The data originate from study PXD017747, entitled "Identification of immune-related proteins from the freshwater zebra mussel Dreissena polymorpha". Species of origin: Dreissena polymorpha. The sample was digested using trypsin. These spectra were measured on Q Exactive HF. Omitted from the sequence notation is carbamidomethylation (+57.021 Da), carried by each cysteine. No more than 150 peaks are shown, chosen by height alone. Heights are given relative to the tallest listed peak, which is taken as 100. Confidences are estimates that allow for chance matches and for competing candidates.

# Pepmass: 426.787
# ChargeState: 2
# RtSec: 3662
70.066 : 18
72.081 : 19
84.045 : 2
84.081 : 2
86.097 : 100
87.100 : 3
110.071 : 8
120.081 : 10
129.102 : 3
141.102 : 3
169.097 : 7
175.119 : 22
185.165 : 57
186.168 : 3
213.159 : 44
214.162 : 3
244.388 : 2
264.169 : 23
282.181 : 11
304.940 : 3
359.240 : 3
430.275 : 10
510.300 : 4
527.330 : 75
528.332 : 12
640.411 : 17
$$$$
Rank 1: LVIPALAR (0.99)
Chemical formula: C40H73N11O9
Monoisotopic mass: 851.5593 Da
Intensity explained: 94%
Bonds covered: 5 of 7
Source protein: Uncharacterized protein (DPMN_055453, A0A9D4CRF1)
Explained peaks: 70.066 is Imm-P | 72.081 is Imm-V | 86.097 is Imm-L/I | 87.100 is Imm-L/I+i | 141.102 is int(PA-28) | 169.097 is int(PA) | 175.119 is y1 | 185.165 is a2 | 186.168 is a2+i | 213.159 is b2 | 214.162 is b2+i | 264.169 is y5^2 | 282.181 is int(IPA) | 359.240 is y3 | 430.275 is y4 | 510.300 is y5-17 | 527.330 is y5 | 528.332 is y5+i | 640.411 is y6